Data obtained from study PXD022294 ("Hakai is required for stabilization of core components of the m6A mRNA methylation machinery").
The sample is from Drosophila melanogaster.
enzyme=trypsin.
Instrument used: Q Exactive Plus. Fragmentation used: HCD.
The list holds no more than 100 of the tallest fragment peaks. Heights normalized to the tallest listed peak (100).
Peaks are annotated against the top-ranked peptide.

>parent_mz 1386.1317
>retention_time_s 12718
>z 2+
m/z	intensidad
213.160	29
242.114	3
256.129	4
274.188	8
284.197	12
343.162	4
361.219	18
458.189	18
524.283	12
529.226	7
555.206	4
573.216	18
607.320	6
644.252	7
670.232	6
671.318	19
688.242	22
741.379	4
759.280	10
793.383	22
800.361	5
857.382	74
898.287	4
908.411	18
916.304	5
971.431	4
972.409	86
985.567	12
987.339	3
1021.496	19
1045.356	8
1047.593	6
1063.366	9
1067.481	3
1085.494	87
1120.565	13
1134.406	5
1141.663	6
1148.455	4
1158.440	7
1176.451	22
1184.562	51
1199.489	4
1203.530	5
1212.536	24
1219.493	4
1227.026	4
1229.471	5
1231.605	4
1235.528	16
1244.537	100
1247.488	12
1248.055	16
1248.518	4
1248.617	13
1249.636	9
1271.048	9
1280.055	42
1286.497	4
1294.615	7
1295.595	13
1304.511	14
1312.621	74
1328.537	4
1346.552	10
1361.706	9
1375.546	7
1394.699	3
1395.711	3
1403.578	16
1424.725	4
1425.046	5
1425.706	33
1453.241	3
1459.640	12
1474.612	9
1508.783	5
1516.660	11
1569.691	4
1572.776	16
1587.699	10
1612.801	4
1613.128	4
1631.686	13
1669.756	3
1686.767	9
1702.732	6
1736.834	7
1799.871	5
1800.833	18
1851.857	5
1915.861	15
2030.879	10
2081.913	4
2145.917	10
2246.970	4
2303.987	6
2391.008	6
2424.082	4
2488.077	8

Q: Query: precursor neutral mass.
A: The m/z less the proton mass (1.00728), all multiplied by 2, is 2770.249 Da.

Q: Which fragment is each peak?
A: 274.188 is y2 +VR, 361.219 is y3 +S, 524.283 is y4 +Y, 671.318 is y5 +M[Oxidation], 800.361 is y6 +E, 857.382 is y7 +G, 972.409 is y8 +D, 1085.494 is y9 +I, 1184.562 is y10 +V, 1312.621 is y11 +Q, 1425.706 is y12 +I, 1572.776 is y13 +F, 1800.833 is y14 +C[Nethylmaleimide], 1915.861 is y15 +D, 2030.879 is y16 +D, 2145.917 is y17 +D, 2246.970 is y18 +T, 2303.987 is y19 +G, 2391.008 is y20 +S, 2488.077 is y21 +P, 1244.537 is y21++, 1280.055 is y22++ +A, 213.160 is b2 +IV, 284.197 is b3 +A, 741.379 is b8, 971.431 is b10 +DD, 1199.489 is b11 +C[Nethylmaleimide], 1346.552 is b12 +F, 1459.640 is b13 +I, 1587.699 is b14 +Q, 1686.767 is b15 +V, 607.320 is y5-CH4SO, 793.383 is y7-CH4SO, 908.411 is y8-CH4SO, 1021.496 is y9-CH4SO, 1067.481 is y9-H2O, 1120.565 is y10-CH4SO, 1248.617 is y11-CH4SO, 1294.615 is y11-H2O, 1295.595 is y11-NH3, 1361.706 is y12-CH4SO, 1508.783 is y13-CH4SO, 1736.834 is y14-CH4SO, 1851.857 is y15-CH4SO, 2081.913 is y17-CH4SO, 2424.082 is y21-CH4SO, 1212.536 is y21-CH4SO++, 1235.528 is y21-H2O++, 1248.055 is y22-CH4SO++, 1271.048 is y22-H2O++, 1328.537 is b12-H2O, 1569.691 is b14-H2O, 1669.756 is b15-NH3, 242.114 is internal PSG, 256.129 is internal APS, 343.162 is internal PSGT, 458.189 is internal PSGTD, 573.216 is internal PSGTDD

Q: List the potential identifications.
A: IVAPSGTDDDC[Nethylmaleimide]FIQVIDGEM[Oxidation]YSVR [high]

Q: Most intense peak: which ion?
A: The ion y21++ accounts for m/z 1244.537: the last 21 residues (PSGTDDDCFIQVIDGEMYSVR), charge 2+.

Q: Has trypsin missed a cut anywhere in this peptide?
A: It has none.

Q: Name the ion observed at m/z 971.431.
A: At m/z 971.431 the ion is b10, which denotes the first 10 residues (IVAPSGTDDD), charge 1+.

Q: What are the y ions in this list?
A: y2, y3, y4, y5, y6, y7, y8, y9, y10, y11, y12, y13, y14, y15, y16, y17, y18, y19, y20, y21 and y22.